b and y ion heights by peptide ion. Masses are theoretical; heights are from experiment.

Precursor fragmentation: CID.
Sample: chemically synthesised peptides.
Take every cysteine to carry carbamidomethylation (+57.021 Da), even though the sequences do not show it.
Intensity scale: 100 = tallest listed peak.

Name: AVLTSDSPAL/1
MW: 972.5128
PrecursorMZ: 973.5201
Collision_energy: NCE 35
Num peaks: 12
300.19 9 y3
385.24 5 b4
387.22 14 y4
472.28 9 b5
502.25 2 y5
587.30 8 b6
589.28 9 y6
674.34 100 b7
690.33 35 y7
771.39 8 b8
803.41 26 y8
842.43 48 b9

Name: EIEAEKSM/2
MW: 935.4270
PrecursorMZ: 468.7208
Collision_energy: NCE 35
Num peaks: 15
150.06 6 y1
237.09 9 y2
243.13 6 b2
347.66 8 y6++
365.19 100 y3
372.18 3 b3
394.20 3 b7++
404.20 3 y7++
443.21 2 b4
494.23 24 y4
565.27 26 y5
572.26 2 b5
694.31 22 y6
700.35 2 b6
787.38 4 b7

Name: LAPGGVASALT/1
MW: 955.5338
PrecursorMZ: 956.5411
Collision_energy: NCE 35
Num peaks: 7
495.29 3 b6
566.33 4 b7
618.35 1 y7
653.36 13 b8
724.40 27 b9
772.42 100 y9
837.48 68 b10

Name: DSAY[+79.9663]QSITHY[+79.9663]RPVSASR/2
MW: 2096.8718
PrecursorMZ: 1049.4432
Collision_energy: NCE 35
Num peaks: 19
420.22 4 y4
542.21 1 b9++
616.34 6 y6
727.35 3 y12++
741.78 2 b11++
772.44 3 y7
883.35 1 b14++
912.90 5 y14++
918.87 1 b15++
946.36 1 b8
948.41 5 y15++
962.39 2 b16++
991.93 100 y16++
1015.47 7 y8
1152.53 4 y9
1253.58 7 y10
1366.66 2 y11
1482.55 3 b11
1678.67 2 b13